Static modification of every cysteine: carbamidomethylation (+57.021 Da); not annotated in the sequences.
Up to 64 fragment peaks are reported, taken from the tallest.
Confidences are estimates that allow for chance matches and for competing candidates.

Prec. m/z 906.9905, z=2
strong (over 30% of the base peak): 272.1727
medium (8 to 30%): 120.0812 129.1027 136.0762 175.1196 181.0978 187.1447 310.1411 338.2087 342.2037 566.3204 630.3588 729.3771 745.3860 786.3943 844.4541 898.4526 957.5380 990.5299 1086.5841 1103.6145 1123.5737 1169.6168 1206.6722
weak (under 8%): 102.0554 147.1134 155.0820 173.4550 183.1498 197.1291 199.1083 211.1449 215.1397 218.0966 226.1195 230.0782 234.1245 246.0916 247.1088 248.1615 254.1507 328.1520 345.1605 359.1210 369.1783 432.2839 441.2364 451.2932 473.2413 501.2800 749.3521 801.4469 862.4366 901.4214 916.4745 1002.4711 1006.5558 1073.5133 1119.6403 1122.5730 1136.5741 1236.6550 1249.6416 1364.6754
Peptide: YTASALSLANLFEIATK
Posterior probability: 90%
PTMs: none | Monoisotopic mass: 1811.9669 Da | Precursor mass error: -0.3 ppm | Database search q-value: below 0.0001 | Observed mass: 1811.966 Da
Fragment ions: 102.0554 -> immonium E, 120.0812 -> immonium F, 129.1027 -> y1-H2O, 136.0762 -> immonium Y, 147.1134 -> y1, 247.1088 -> b2-H2O, 248.1615 -> y2, 432.2839 -> y4, 1006.5558 -> y9, 1119.6403 -> y10, 1206.6722 -> y11, 1364.6754 -> b13-NH3
Probable second peptide in the scan: NMVTGAAQMDGAIIVVAATDGPMPQTR (3+, m/z 905.78): 175.1196 -> y1, 246.0916 -> b2, 345.1605 -> b3, 501.2800 -> y4, 729.3771 -> y6, 786.3943 -> y7, 901.4214 -> y8, 1002.4711 -> y9, 1073.5133 -> y10

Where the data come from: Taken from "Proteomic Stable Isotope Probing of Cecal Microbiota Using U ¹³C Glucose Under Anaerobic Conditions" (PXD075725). enzyme=trypsin. Note that the data were acquired on Orbitrap Fusion Lumos with HCD fragmentation.